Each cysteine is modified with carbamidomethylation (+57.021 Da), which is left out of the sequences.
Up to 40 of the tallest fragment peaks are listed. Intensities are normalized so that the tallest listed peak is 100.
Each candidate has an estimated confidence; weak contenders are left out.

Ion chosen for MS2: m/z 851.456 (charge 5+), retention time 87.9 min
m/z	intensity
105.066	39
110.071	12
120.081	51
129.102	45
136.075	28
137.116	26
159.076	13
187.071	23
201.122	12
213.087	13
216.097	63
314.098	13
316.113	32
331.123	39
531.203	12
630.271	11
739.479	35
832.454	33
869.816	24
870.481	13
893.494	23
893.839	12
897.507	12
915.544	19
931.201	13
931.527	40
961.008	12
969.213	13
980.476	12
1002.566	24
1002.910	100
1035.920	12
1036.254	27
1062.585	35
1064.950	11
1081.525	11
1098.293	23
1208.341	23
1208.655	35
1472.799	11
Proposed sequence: SQDAEVGDGTTSVTLLAAEFLKQVKPYVEEGLHPQIIIR via the M+1 peak [high]
Mods: none
Molecular formula: C190H307N49O61
Theoretical neutral mass: 4251.2427 Da
Intensity explained: 51%
Bonds covered: 11 of 38
Source protein: T-complex protein 1 subunit eta (CCT7, Q99832)
Position in protein: 85-123
Order not fixed by the main ion series: S1-Q2, A4-E5, G7-T10, T11-V13, T14-L15, A18-K25, P26-H33, P34-R39
Fragment matches:
| m/z | ion |
|---|---|
| 739.48 | y6 |
| 832.45 | y14 2+ |
| 869.82 | y22 3+ |
| 893.49 | y23 3+ |
| 931.20 | y24 3+ |
| 1002.57 | y26 3+ |
| 1098.29 | y29 3+ |
| 1208.34 | y33 3+ |
| 216.10 | b2 |
| 331.12 | b3 |
| 531.20 | b5 |
| 630.27 | b6 |
| 314.10 | b3-NH3 |
| 159.08 | int GT |
| 187.07 | int DA |
| 201.12 | int VT |
| 316.11 | int DAE |
| 110.07 | H immonium |
| 120.08 | F immonium |
| 136.08 | Y immonium |

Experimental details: Species sampled: Homo sapiens. Recorded for this sample: material: cell lysate; method: SILAC, Q Exactive; silac pair: MCF-10A vs MCF-7. The protease used was trypsin. Precursors were fragmented using HCD.